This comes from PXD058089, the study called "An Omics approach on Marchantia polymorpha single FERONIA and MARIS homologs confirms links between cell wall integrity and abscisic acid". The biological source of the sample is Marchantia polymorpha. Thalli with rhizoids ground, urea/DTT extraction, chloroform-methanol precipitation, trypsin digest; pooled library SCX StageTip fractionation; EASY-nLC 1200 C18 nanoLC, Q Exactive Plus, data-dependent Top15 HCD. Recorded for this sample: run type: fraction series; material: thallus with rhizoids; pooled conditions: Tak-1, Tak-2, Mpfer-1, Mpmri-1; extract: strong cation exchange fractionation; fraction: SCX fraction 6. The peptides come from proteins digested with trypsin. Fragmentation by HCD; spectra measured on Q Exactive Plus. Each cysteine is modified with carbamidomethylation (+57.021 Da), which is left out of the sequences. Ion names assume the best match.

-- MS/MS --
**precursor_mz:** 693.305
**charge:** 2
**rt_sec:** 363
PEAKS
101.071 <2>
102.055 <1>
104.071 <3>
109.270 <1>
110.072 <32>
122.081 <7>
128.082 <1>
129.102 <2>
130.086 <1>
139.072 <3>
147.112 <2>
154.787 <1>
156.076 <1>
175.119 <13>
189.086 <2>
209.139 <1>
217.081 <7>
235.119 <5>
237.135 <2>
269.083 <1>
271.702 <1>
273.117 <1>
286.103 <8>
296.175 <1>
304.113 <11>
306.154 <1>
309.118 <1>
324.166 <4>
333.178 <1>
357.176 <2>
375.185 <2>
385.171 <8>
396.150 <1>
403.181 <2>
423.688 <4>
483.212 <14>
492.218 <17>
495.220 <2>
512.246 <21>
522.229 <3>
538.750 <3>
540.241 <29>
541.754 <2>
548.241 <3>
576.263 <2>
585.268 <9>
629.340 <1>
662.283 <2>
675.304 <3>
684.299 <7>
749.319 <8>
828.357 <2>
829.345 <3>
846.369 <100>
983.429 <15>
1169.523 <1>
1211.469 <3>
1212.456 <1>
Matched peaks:
175.119	y1
548.241	y6
662.283	y7
749.319	y8
846.369	y9
423.688	y9++
983.429	y10
492.218	y10++
541.754	y11++
1169.523	y12
585.268	y12++
217.081	b2
304.113	b3
403.181	b4
540.241	b5
273.117	y2-NH3
828.357	y9-H2O
829.345	y9-NH3
483.212	y10-H2O++
576.263	y12-H2O++
286.103	b3-H2O
385.171	b4-H2O
522.229	b5-H2O
189.086	a2
375.185	a4
512.246	a5
684.299	precursor-H2O++
209.139	VH-CO internal
235.119	HP internal
237.135	VH internal
306.154	SVH-H2O internal
324.166	SVH internal
102.055	immonium E
110.072	immonium H
Proposed sequence: SESVHPSNGGGSDR
Confidence: confident
Lower-ranked matches: -
Modifications: none | Molecular formula: C53H84N20O24 | Calculated mass: 1384.5967 Da | Explained intensity: 88%